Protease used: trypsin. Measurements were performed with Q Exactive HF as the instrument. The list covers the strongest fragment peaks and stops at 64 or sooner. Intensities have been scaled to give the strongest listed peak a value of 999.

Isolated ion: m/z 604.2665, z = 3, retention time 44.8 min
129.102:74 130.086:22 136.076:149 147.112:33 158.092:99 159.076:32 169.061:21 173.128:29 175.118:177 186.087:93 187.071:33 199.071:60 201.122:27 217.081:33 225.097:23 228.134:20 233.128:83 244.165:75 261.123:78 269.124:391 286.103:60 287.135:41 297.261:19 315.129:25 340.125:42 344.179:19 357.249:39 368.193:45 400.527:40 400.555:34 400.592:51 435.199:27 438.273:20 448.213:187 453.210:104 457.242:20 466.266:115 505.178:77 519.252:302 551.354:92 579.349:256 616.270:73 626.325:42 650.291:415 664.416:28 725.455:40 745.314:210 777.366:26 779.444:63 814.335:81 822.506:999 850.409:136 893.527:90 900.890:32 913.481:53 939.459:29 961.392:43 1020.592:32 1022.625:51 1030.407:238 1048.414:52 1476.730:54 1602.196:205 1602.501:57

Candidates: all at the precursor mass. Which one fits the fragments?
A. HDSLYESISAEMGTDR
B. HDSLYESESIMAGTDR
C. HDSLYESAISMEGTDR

Answer: B
Matches (b and y ions) = 6 for A, 11 for B and 6 for C.

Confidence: 0.99
Ions assigned:
650.29	y6
519.25	y5
1030.41	b9-H2O
745.31	b6
448.21	y4
175.12	y1
136.08	immonium Y
850.41	y8
453.21	b4
158.09	y1-NH3
814.34	b7-H2O
616.27	b5
1048.41	b9
961.39	b8
340.13	b3
435.20	b4-H2O
225.10	a2